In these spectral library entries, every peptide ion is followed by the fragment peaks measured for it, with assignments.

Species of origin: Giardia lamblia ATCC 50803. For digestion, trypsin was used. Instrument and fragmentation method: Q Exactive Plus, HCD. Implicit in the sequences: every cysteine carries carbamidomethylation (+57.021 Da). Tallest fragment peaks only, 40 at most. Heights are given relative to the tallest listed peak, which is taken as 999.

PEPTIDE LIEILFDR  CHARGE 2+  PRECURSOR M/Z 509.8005
{905.510, 28} <y7>
{792.425, 234} <y6>
{663.382, 85} <y5>
{550.300, 75} <y4>
{437.216, 50} <y3>
{356.216, 55} <b3>
{295.151, 48}
{295.115, 115}
{293.136, 33}
{279.121, 31}
{267.120, 34}
{263.139, 93}
{243.134, 32} <int IE>
{239.088, 36}
{237.110, 34}
{227.175, 104} <b2>
{215.139, 30} <int IE-CO>
{211.144, 30}
{201.124, 49}
{199.180, 392} <a2>
{197.129, 27}
{185.165, 40}
{183.149, 32}
{175.119, 130} <y1>
{169.086, 33}
{147.113, 46}
{136.076, 86}
{130.087, 41}
{129.102, 91}
{123.081, 62}
{120.081, 168} <imm F>
{115.076, 32}
{110.071, 31}
{104.053, 33}
{102.055, 34} <imm E>
{97.051, 32}
{86.097, 999} <imm L/I>
{84.081, 71}
{84.045, 36} <imm E-H2O>
{72.081, 155}
Confidence: near certain, 99%

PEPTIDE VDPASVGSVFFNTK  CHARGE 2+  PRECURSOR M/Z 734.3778
{1253.650, 114} <y12>
{1156.601, 208} <y11>
{1085.563, 617} <y10>
{998.532, 304} <y9>
{899.461, 999} <y8>
{842.440, 216} <y7>
{755.407, 133} <y6>
{656.340, 315} <y5>
{627.329, 533} <y12++>
{618.326, 216} <y12-H2O++>
{551.280, 110} <b6-H2O>
{509.273, 193} <y4>
{470.225, 112} <b5>
{452.213, 155} <b5-H2O>
{383.191, 111} <b4>
{362.203, 192} <y3>
{355.198, 172} <a4>
{353.145, 113}
{337.187, 260}
{327.202, 146}
{312.156, 117} <b3>
{284.123, 160} <int DPA>
{256.129, 422} <int PAS>
{238.118, 246} <int PAS-H2O>
{228.134, 119}
{215.138, 161}
{215.103, 174} <b2>
{213.160, 121}
{201.124, 152}
{197.128, 137}
{187.108, 208} <a2>
{185.165, 133}
{175.119, 107}
{169.133, 165}
{169.097, 812} <int PA>
{147.113, 160} <y1>
{141.102, 475} <int PA-CO>
{136.076, 343}
{129.102, 181} <y1-H2O>
{120.081, 568} <imm F>
Confidence: near certain, 99%

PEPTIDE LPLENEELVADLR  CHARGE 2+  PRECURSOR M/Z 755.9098
{1397.728, 55} <y12>
{1300.673, 266} <y11>
{1223.624, 62} <b11>
{1187.589, 347} <y10>
{1169.578, 60} <y10-H2O>
{1110.527, 35}
{1058.547, 345} <y9>
{1041.522, 33} <y9-NH3>
{944.503, 153} <y8>
{938.478, 41} <b8>
{924.464, 32}
{825.397, 77} <b7>
{815.460, 223} <y7>
{808.372, 47} <b7-NH3>
{747.397, 30} <parent-NH3++>
{733.397, 41}
{712.310, 43} <int PLENEE>
{699.367, 469} <y12++>
{696.364, 37}
{695.289, 33}
{692.312, 31}
{690.858, 70} <y12-NH3++>
{690.361, 48} <y12-H2O++>
{686.418, 153} <y6>
{583.270, 55} <int PLENE>
{573.334, 150} <y5>
{486.219, 28} <int LENE>
{474.267, 184} <y4>
{454.222, 44}
{453.271, 113} <b4>
{425.274, 36} <a4>
{403.229, 66} <y3>
{340.186, 188} <int PLE>
{324.228, 93} <b3>
{288.203, 999} <y2>
{271.176, 27} <y2-NH3>
{243.134, 38} <int LE>
{211.144, 496} <b2>
{183.149, 451} <a2>
{175.119, 101} <y1>
Confidence: near certain, 99%